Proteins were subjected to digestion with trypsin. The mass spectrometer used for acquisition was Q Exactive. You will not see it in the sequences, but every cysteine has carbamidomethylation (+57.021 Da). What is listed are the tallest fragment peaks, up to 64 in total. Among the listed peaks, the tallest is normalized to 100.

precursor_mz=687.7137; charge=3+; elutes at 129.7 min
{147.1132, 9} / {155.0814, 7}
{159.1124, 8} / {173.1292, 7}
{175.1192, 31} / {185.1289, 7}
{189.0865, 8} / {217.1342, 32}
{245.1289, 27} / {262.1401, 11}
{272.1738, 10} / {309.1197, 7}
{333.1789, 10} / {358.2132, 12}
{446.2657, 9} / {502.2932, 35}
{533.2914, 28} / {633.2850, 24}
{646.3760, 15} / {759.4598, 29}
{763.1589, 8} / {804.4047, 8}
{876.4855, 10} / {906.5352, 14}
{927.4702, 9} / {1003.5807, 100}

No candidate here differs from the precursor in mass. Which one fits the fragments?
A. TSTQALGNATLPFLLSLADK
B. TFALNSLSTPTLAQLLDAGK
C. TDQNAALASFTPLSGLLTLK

Option A, TSTQALGNATLPFLLSLADK. The matched b and y ions number 11 for A, 1 for B and 1 for C.

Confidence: confident
Explained peaks: y1 (147.11), y2 (262.14), y3 (333.18), y4 (446.27), y5 (533.29), y6 (646.38), y7 (759.46), y8 (906.54), y9 (1003.58), y9(2+) (502.29), b2 (189.09), internal AL (185.13), internal PF-CO (217.13), internal PF (245.13), internal LPF (358.21)